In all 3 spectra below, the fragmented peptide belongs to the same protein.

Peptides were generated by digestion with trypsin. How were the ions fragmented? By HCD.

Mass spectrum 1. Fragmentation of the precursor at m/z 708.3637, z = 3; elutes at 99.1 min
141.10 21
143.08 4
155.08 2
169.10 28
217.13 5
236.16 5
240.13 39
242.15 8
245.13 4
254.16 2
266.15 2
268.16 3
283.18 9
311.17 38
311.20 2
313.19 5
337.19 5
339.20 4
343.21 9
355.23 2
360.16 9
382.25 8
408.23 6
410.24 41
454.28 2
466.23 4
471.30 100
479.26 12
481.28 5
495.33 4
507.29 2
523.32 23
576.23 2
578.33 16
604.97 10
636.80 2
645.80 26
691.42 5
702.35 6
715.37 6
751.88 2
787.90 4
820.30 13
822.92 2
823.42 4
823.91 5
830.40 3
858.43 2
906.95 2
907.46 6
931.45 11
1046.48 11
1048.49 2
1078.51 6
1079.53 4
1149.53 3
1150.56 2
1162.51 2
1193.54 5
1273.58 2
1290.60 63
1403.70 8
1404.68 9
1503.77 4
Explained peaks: y4+ = 471.30, y4++ = 236.16, y6+ +ED = 715.37, y7+ +D = 830.40, y8+ +T = 931.45, y8++ = 466.23, y9+ +D = 1046.48, y10+ +F = 1193.54, y11+ +P = 1290.60, y11++ = 645.80, y12++ +I = 702.35, y13++ +V = 751.88, y15++ +AA = 822.92, y16++ +A = 858.43, y17++ +P = 906.95, b2+ +AA = 143.08, b3+ +P = 240.13, b4+ +A = 311.17, b5+ +P = 408.23, b6+ +A = 479.26, y4-NH3+ = 454.28, y11-NH3+ = 1273.58, y11-H2O++ = 636.80, a4+ = 283.18, internal AP-CO = 141.10, internal AP = 169.10, internal PF-CO = 217.13, internal AAV = 242.15, internal PF = 245.13, internal PR = 254.16, internal PAP = 266.15, internal AAAV = 313.19, internal APAP = 337.19, internal AAVI = 355.23, internal PFD = 360.16, internal PAAAV = 410.24, internal PAAAVI = 523.32, internal PFDTD = 576.23
Proposed peptide: AAPAPAAAVIPFDTDEDPRAK (confidence 0.99)

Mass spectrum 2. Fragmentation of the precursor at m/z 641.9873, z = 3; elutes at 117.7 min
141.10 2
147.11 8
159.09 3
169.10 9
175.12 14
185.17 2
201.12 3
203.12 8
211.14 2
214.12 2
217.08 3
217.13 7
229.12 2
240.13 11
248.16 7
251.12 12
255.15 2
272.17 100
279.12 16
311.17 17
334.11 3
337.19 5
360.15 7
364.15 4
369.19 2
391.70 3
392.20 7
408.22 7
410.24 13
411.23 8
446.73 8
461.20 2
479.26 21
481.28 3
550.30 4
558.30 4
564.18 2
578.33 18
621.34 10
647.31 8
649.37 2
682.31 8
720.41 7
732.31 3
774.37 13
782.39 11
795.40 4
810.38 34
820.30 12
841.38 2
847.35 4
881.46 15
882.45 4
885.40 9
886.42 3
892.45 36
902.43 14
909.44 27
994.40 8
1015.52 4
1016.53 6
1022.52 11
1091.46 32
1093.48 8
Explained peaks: y1+ +R = 175.12, y2+ +P = 272.17, y6+ = 732.31, y7+ +D = 847.35, y8+ +F = 994.40, y9+ +P = 1091.46, b3+ +AAP = 240.13, b4+ +A = 311.17, b5+ +P = 408.22, b6+ +A = 479.26, b7+ +A = 550.30, b8+ +A = 621.34, b9+ +V = 720.41, y2-NH3+ = 255.15, y3-H2O+ = 369.19, internal AAA = 214.12, internal APAP = 337.19, internal PFD = 360.15, internal FDT = 364.15, internal PAAAV = 410.24
Proposed peptide: AAPAPAAAVIPFDTDEDPR (confidence 0.99)
Likely interfering peptide: VDREFYVLQSEFYTK, charge 3, m/z 641.99; its peaks: y1+ = 147.11, y2+ = 248.16, b5+ = 647.31, y6+ = 774.37, b6+ = 810.38, y7+ = 902.43, b7+ = 909.44

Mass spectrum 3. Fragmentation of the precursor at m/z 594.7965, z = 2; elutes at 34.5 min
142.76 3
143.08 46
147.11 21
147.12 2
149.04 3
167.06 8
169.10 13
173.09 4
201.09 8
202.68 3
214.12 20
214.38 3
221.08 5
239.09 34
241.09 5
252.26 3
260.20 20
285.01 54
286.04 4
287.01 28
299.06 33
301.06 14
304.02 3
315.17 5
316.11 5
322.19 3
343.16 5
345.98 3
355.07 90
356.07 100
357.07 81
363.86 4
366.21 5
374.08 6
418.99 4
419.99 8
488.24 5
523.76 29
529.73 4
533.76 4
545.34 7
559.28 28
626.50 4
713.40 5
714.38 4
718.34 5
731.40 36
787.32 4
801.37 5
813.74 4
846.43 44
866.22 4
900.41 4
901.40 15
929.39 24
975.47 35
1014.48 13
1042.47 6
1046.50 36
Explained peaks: y1+ +K = 147.11, y2+ +I = 260.20, y4+ +RE = 545.34, y6+ +GE = 731.40, y6++ = 366.21, y7+ +D = 846.43, y8+ +E = 975.47, y8++ = 488.24, y9+ +A = 1046.50, y9++ = 523.76, y10++ +A = 559.28, b2+ +AA = 143.08, b3+ +A = 214.12, b4+ +E = 343.16, b9+ = 929.39, b10+ +I = 1042.47, y6-H2O+ = 713.40, y6-NH3+ = 714.38, a4+ = 315.17, a9+ = 901.40, a10+ = 1014.48, internal AED = 316.11
Proposed peptide: AAAEDGEREIK (confidence 0.99)

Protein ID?
Chemotaxis protein (Bd0663, Q6MQ24, Bdellovibrio bacteriovorus).

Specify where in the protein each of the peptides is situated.
AAAEDGEREIK (296-306), AAPAPAAAVIPFDTDEDPR (522-540), AAPAPAAAVIPFDTDEDPRAK (522-542).

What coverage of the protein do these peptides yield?
The peptides include 32 of the 549 residues of the protein (6%).